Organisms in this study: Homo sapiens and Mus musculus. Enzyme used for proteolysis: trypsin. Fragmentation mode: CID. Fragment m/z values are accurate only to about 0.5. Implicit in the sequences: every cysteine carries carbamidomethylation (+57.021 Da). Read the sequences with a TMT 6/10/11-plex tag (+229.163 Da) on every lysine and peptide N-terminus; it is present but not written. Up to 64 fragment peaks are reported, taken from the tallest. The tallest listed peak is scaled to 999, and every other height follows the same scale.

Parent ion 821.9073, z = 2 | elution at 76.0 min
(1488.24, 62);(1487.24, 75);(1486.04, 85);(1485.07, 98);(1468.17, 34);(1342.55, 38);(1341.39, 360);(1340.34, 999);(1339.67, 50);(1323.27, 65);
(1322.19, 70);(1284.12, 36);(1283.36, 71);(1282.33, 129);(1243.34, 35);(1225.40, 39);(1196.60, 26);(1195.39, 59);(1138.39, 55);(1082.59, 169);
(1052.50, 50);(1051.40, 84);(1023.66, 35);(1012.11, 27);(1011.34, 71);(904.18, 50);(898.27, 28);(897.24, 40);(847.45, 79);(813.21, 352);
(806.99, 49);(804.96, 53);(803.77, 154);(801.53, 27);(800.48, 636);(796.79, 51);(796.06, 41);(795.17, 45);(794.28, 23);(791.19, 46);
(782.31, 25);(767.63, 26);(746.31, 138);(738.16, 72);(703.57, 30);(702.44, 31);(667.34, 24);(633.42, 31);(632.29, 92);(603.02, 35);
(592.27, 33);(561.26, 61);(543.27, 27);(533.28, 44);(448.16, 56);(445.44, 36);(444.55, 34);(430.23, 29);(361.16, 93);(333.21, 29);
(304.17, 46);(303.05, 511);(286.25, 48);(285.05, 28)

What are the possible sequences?
MSLANTGFSSDQR
Certainty: 0.99

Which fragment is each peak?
[(303.05, "y2 +QR"), (592.27, "y5 +SSD"), (897.24, "y8 +TGF"), (1011.34, "y9 +N"), (1082.59, "y10 +A"), (1195.39, "y11 +L"), (1282.33, "y12 +S"), (361.16, "b1 +M"), (448.16, "b2 +S"), (561.26, "b3 +L"), (632.29, "b4 +A"), (746.31, "b5 +N"), (847.45, "b6 +T"), (1051.40, "b8 +GF"), (1138.39, "b9 +S"), (1225.40, "b10 +S"), (285.05, "y2-H2O"), (430.23, "b2-H2O"), (543.27, "b3-H2O"), (333.21, "a1"), (533.28, "a3"), (813.21, "prec-H2O²⁺"), (633.42, "b4 isotope"), (898.27, "y8 isotope"), (1052.50, "b8 isotope"), (1283.36, "y12 isotope")]